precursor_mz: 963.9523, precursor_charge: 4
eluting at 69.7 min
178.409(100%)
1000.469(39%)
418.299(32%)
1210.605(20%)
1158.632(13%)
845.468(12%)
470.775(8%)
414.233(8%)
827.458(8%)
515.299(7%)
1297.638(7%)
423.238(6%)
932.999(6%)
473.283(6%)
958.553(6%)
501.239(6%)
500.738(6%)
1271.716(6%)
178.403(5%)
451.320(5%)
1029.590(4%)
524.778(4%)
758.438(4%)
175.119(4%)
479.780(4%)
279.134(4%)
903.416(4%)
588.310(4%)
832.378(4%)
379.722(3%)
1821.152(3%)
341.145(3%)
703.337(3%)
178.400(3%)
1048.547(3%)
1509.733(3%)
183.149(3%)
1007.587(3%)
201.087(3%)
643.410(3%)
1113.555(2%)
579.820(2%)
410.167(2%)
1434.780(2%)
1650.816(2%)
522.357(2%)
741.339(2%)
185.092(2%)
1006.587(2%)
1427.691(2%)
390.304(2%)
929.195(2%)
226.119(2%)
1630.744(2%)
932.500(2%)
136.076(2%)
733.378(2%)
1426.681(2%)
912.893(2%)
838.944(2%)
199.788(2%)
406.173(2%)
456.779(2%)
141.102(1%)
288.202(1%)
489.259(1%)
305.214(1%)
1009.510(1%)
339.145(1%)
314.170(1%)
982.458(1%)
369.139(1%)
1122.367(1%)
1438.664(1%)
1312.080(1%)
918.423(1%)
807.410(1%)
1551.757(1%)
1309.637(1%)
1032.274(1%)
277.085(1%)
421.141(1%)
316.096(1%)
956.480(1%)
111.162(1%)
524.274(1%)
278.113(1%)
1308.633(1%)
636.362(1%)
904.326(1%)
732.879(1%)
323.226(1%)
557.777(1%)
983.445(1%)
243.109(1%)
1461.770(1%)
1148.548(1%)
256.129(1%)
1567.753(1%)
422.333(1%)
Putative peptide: [TMTpro]-IPQDSIAEIYNQC[Carbamidomethyl]EEQGM[Oxidation]ESPLPAEDDNAIR (prob. 0.99)
Molecular formula: C155[13C]7H255N41[15N]2O61S2
Cleavages seen: 22 of 30
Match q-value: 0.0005
Protein: Nuclear pore complex protein Nup107 (NUP107, P57740)
Protein's organism: Homo sapiens
Observed mass: 3851.780 Da
Order not fixed by the main ion series: P2-Q3, N11-Q16, G17-M18, N28-A29
Labelled peaks:
175.119 → y1
288.202 → y2
473.283 → y4
588.310 → y5
703.337 → y6
832.378 → y7
903.416 → y8
1000.469 → y9
500.738 → y9^2
1113.555 → y10
1210.605 → y11
1297.638 → y12
1426.681 → y13
1630.744 → y15
418.299 → b1
643.410 → b3
758.438 → b4
845.468 → b5
958.553 → b6
1029.590 → b7
1158.632 → b8
1271.716 → b9
1434.780 → b10
982.458 → y9-H2O
983.445 → y9-NH3
827.458 → b5-H2O
390.304 → a1
185.092 → SP internal
201.087 → AE internal
226.119 → PQ internal
243.109 → NQ internal
277.085 → M[Oxidation]E internal
278.113 → YN internal
314.170 → IAE internal
341.145 → PQD internal
406.173 → YNQ internal
421.141 → GM[Oxidation]ES internal
136.076 → imm. Y
305.214 → tag ion
501.239 → y9^2+i
1427.691 → y13+i

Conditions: Sample: Homo sapiens. Conditions of this sample: strain: HCT116; material: cell lysate; extract: soluble fraction after 48-58 °C heat gradient; multiplexed treatments: water control, O-acetyl-ADP-ribose, ADP-ribose, nicotinamide, NAD, AMP (1 mM each). The proteins underwent trypsin digestion. These are HCD spectra acquired on Orbitrap Fusion Lumos.